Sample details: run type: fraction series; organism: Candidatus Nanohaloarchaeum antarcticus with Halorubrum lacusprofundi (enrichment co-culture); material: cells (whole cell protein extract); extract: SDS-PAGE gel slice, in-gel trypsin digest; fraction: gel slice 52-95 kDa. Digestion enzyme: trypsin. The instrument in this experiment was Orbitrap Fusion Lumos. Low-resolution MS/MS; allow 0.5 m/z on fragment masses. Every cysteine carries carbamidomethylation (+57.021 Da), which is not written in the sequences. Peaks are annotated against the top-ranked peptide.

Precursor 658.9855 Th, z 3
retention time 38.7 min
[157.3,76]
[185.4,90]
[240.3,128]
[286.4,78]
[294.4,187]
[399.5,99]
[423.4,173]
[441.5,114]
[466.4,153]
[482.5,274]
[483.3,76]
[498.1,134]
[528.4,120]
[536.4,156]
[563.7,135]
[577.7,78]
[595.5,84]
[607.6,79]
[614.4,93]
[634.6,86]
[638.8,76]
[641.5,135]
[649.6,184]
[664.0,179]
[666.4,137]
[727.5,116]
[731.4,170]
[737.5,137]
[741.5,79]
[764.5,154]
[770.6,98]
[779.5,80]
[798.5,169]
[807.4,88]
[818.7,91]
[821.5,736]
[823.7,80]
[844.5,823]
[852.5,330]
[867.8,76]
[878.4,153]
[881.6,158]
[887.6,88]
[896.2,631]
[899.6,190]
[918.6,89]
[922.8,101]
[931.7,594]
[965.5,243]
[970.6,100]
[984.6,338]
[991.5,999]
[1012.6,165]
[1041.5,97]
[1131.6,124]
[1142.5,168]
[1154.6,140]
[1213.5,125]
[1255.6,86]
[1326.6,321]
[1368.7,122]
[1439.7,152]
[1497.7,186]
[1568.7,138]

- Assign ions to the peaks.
  294.4 [y2 +KF], 423.4 [y3 +E], 536.4 [y4 +L], 649.6 [y5 +L], 764.5 [y6 +D], 821.5 [y7 +G], 984.6 [y8 +Y], 1131.6 [y9 +F], 867.8 [y14^2+], 896.2 [y15^2+ +G], 931.7 [y16^2+ +A], 185.4 [b2 +LA], 844.5 [b8], 991.5 [b9 +F], 1154.6 [b10 +Y], 577.7 [b10^2+], 1326.6 [b12 +GD], 664.0 [b12^2+], 1439.7 [b13 +L], 157.3 [a2]

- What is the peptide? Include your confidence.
  LAGDRDTDFYGDLLEKF - 99%

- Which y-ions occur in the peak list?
  y2, y3, y4, y5, y6, y7, y8, y9, y14, y15 and y16.

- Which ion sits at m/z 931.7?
  m/z 931.7 is due to y16^2+, that is, the last 16 residues (AGDRDTDFYGDLLEKF), charge 2+.

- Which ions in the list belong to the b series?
  b2, b8, b9, b10, b12 and b13.

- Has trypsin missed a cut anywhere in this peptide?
  The missed-cleavage count is 2, with no cut after R5 and K16.